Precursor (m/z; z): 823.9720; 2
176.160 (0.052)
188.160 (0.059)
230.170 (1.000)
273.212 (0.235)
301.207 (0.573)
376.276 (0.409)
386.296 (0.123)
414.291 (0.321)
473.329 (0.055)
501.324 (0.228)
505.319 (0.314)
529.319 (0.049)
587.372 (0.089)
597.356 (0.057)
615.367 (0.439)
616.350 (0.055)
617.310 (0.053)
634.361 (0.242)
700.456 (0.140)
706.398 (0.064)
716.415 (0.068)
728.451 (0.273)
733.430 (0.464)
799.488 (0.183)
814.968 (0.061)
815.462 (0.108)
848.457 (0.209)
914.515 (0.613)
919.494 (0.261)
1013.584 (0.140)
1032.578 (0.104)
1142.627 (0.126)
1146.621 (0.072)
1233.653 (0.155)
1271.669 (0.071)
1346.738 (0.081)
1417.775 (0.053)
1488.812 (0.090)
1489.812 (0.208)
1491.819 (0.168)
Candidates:
* [+229.1629]-ALSNLADVEEK[+229.1629] (99%)
Mods: a TMT 6/10/11-plex tag on the N-terminus and a TMT 6/10/11-plex tag on K11
Formula: C66[13C]8H125N15[15N]2O24
Precursor mass error: +0.1 ppm
Intensity explained: 89%
Measured neutral mass: 1645.929 Da
Order not shown by the fragments: none
Interpreted peaks: tag ion = 230.170, b7 = 914.515, b1 = 301.207, y4 = 733.430, b4 = 615.367, y1 = 376.276, b2 = 414.291, y2 = 505.319, b5 = 728.451, y6 = 919.494, y3 = 634.361, a1 = 273.212, b3 = 501.324, y5 = 848.457, b6 = 799.488, y9 = 1233.653, a5 = 700.456, b8 = 1013.584, b9 = 1142.627, a2 = 386.296, prec-NH3^2 = 815.462, y7 = 1032.578, a4 = 587.372, y10 = 1346.738, y8 = 1146.621, b10 = 1271.669, prec-H2O^2 = 814.968, b4-H2O = 597.356, y3-H2O = 616.350, a3 = 473.329

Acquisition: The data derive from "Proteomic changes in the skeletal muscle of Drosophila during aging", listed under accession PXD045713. Species sampled: Drosophila melanogaster. The protease used was trypsin. Mass spectrometer Orbitrap Fusion, fragmentation HCD.